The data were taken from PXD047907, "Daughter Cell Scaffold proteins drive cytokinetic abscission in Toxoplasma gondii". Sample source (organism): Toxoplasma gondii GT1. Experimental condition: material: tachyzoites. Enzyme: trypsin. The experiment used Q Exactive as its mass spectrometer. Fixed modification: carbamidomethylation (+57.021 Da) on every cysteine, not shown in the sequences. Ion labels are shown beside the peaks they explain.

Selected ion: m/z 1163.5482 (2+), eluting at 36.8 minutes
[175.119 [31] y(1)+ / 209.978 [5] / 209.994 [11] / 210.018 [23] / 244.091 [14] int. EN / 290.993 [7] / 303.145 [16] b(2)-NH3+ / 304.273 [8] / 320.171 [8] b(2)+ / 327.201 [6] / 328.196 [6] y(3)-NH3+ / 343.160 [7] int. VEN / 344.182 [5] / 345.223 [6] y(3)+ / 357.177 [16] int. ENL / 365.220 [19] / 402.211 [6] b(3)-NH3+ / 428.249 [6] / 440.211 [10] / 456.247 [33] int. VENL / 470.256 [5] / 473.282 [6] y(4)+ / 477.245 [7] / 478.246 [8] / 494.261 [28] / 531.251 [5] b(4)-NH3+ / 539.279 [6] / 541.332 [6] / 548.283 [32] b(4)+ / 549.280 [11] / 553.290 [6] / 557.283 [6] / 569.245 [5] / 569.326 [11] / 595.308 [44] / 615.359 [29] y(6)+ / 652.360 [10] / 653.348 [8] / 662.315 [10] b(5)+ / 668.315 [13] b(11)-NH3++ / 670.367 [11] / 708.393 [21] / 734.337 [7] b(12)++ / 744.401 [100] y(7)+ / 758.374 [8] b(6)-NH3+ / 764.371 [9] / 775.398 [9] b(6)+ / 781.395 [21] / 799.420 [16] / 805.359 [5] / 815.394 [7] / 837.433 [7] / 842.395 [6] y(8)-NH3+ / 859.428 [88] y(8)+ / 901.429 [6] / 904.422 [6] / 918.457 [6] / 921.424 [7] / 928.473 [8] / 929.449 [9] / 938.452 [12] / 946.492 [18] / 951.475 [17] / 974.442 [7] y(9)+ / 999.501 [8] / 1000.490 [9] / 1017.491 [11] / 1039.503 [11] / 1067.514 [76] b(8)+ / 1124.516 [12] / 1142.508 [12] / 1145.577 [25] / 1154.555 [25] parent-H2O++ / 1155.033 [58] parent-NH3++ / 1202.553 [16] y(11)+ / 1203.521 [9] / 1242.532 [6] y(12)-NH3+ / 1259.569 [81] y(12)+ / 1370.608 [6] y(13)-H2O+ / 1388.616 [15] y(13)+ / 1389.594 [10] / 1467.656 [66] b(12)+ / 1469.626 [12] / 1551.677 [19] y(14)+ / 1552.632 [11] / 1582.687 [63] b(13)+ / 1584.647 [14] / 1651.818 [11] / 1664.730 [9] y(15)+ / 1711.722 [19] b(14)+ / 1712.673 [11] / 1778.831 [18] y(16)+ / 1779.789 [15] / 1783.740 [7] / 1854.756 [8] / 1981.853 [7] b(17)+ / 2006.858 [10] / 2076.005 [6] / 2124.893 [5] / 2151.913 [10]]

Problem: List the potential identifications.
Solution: YRVENLYEGPMDDEAAQGIR, secure, 99%

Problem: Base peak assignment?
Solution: You are looking at y(7)+ at m/z 744.401, which corresponds to the last 7 residues (EAAQGIR), charge 1+.